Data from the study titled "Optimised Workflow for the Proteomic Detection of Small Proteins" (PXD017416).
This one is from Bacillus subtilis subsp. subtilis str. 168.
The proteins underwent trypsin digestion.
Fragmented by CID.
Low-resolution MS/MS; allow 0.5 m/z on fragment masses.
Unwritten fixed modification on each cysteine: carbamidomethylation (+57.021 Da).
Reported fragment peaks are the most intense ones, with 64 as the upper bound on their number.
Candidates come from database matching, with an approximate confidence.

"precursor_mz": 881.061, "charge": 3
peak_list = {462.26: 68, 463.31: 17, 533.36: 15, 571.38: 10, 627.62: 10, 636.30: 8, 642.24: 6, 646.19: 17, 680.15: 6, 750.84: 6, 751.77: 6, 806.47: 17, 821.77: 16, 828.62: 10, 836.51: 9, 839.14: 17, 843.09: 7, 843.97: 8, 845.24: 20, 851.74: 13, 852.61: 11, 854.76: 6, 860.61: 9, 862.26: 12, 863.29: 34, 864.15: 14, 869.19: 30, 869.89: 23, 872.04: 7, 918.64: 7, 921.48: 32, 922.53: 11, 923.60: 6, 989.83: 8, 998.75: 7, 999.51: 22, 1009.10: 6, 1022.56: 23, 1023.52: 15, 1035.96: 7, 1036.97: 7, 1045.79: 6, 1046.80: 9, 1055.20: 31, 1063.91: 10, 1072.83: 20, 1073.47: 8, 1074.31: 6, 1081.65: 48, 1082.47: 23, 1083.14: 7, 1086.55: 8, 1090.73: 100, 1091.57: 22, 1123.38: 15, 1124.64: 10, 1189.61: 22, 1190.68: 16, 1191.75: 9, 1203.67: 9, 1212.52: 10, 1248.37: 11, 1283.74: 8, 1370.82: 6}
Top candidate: YDAANHDVISNASCTTN[Deamidated]CLAPFAK (99%)
Chemical formula: C111H169N31O40S2
Matched intensity: 49%
Bond coverage: 11 of 23
Source protein: Glyceraldehyde-3-phosphate dehydrogenase 1 (gapA, P09124)
Protein positions: 139-162
Order not fixed by the main ion series: Y1-I9, N11-A12, C14-T15, C18-L19, P21-F22
Peak identities: y4 = 462.26; y4 13C = 463.31; y5 = 533.36; b12²⁺ = 636.30; y11²⁺ = 642.24; b14-H2O²⁺ = 750.84; y7 = 806.47; y15²⁺ = 821.77; b17²⁺ = 918.64; y8 = 921.48; y8 13C = 922.53; b9 = 999.51; y9 = 1022.56; y9 13C = 1023.52; b19²⁺ = 1055.20; b20-H2O²⁺ = 1081.65; b10 = 1086.55; b20²⁺ = 1090.73; b22-H2O²⁺ = 1203.67; b22²⁺ = 1212.52; b23²⁺ = 1248.37; y11 = 1283.74